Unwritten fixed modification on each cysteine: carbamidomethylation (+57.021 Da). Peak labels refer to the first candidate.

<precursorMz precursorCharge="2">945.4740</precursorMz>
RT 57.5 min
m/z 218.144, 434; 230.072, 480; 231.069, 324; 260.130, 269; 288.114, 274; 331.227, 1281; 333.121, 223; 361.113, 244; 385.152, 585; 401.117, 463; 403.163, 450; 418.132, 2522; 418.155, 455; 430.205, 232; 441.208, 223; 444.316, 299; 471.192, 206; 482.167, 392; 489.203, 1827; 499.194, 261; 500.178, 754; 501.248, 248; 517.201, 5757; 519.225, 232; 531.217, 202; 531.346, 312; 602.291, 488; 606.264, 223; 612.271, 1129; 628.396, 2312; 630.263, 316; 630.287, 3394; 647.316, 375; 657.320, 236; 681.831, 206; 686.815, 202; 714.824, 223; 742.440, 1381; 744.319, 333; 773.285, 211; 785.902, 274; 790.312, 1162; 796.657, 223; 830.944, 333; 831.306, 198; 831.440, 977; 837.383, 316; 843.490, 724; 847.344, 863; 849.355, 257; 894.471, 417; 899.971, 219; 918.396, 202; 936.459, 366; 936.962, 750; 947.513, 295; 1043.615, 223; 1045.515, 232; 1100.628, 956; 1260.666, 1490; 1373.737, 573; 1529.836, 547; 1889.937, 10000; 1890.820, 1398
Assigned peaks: y3 at 331.23 | y4 at 444.32 | y5 at 531.35 | y6 at 628.40 | y7 at 742.44 | y8 at 843.49 | y10 at 1043.62 | y11 at 1100.63 | y12 at 1260.67 | y13 at 1373.74 | y15 at 1529.84 | y16^2+ at 830.94 | b2 at 230.07 | b3 at 361.11 | b4 at 418.13 | b5 at 517.20 | b6 at 630.29 | b7 at 790.31 | b8 at 847.34 | b4-NH3 at 401.12 | b5-H2O at 499.19 | b5-NH3 at 500.18 | b6-H2O at 612.27 | b7-NH3 at 773.29 | a3 at 333.12 | a6 at 602.29 | p-H2O^2+ at 936.46 | p-NH3^2+ at 936.96 | p at 1889.94 | internal DMGV at 403.16
First choice: NDMGVICGVTTNPSLIAK
Chance of being right: 0.99
Modified residues: only the fixed ones
Precursor error: -2.8 ppm
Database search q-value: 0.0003
Neutral mass: 1888.933 Da
Specificity: one end was not made by the enzyme
Residues the ladder does not order: N1-D2, V9-T10, I16-K18

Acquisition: The digest was prepared with trypsin.